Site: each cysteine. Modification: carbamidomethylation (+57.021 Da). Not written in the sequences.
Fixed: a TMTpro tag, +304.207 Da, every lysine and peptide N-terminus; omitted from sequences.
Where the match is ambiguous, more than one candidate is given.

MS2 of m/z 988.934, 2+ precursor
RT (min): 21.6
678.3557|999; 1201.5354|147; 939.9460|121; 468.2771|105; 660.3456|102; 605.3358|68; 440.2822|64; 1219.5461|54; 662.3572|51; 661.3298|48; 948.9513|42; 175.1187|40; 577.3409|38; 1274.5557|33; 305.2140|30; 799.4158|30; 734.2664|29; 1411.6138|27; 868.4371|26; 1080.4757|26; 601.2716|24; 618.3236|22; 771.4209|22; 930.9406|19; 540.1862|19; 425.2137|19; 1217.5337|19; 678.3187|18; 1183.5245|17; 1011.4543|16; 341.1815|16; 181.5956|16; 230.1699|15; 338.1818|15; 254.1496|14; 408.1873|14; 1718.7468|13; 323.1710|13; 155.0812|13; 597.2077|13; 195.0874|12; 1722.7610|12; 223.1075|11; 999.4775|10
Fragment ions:
int PG: 155.0812
y1: 175.1187
int HG: 195.0874
int PGV: 254.1496
intact tag: 305.2140
y2: 338.1818
int PGVS: 341.1815
y3-NH3: 408.1873
y3: 425.2137
a1: 440.2822
b1: 468.2771
a2: 577.3409
b8-H3PO4++: 601.2716
b2: 605.3358
y6-H2O: 660.3456
y6-NH3: 661.3298
b3: 662.3572
y6: 678.3557
a4: 771.4209
b4: 799.4158
b5-H3PO4: 868.4371
precursor-H3PO4++: 939.9460
b6-H3PO4: 999.4775
y9: 1011.4543
y10-H3PO4: 1080.4757
b8-H3PO4: 1201.5354
y11-H3PO4: 1217.5337
y12-H3PO4: 1274.5557
y13-H3PO4: 1411.6138
Best candidate: YHGHS[Phospho]MSDPGVSYR
Match probability: 0.99
Chemical formula: C76[13C]7H123N22[15N]2O28PS
Theoretical neutral mass: 1975.8573 Da
Matched intensity: 87%
Protein match: Pyruvate dehydrogenase E1 component subunit alpha, somatic form, mitochondrial (Pdha1, P35486)
Observed mass: 1975.853 Da
Residues whose order the peaks leave open: M6-D8, P9-V11

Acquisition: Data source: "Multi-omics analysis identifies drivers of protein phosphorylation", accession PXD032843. Organism of origin: Mus musculus. The sample: strain: Collaborative Cross strains (mixed in multiplex); material: heart; treatment: fasted 6 hours; extract: Fe-NTA phosphopeptide enrichment; multiplexed samples: male and female mice of 58 Collaborative Cross strains plus pooled reference. enzyme=trypsin. The experiment used HCD for fragmentation.